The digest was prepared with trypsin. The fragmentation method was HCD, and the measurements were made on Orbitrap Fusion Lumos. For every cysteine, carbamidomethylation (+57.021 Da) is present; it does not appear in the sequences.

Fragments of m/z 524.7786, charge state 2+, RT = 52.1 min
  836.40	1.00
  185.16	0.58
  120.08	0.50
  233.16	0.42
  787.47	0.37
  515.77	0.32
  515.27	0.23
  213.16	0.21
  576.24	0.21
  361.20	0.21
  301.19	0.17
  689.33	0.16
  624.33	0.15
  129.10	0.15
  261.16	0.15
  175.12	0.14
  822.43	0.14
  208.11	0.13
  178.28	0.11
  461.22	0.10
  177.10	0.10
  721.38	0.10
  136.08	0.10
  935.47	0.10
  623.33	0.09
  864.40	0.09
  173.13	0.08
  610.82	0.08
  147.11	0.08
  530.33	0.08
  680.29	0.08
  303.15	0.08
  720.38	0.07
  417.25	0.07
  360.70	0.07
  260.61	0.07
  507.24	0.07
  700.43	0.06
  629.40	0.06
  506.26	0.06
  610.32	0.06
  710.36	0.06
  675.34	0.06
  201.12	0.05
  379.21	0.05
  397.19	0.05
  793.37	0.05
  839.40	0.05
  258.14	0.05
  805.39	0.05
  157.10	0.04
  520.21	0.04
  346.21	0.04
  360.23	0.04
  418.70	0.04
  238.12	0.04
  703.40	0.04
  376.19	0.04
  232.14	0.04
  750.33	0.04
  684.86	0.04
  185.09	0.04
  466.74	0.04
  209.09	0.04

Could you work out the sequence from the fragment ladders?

Precursor (2+) at m/z 524.7786: neutral mass 1047.543 Da.

y series read C-terminus first; origin at water plus a proton (19.018):
y1 147.11: +128.09 = K
y3 301.19: +154.08 = a gap consistent with G + P
y4 461.22: +160.03 = C(+57.02)
y5 576.24: +115.02 = D
y6 689.33: +113.09 = L/I
y7 836.40: +147.07 = F
y8 935.47: +99.07 = V
From the last y ion to the intact peptide (MH+): 113.08 = L/I

b series from the N-terminal end, starting value H+ (1.007):
b2 213.16: +212.15 = a gap consistent with L/I + V
b3 360.23: +147.07 = F

Reading, N- to C-terminus: LVFLDC<154.08>K (unresolved stretches are given as masses). Any L could be I.

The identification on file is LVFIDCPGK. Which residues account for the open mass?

154.08 = PG (calculated 154.074)
Its calculated mass is 1047.542 Da, and the precursor gives 1047.543.

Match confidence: 0.99
Identified fragments: 120.08: immonium F; 129.10: y1-H2O; 147.11: y1; 185.16: a2; 213.16: b2; 233.16: int FI-CO; 261.16: int FI; 301.19: y3; 360.23: b3; 376.19: int FID; 418.70: y7++; 461.22: y4; 515.77: prec-H2O++; 576.24: y5; 689.33: y6; 836.40: y7; 935.47: y8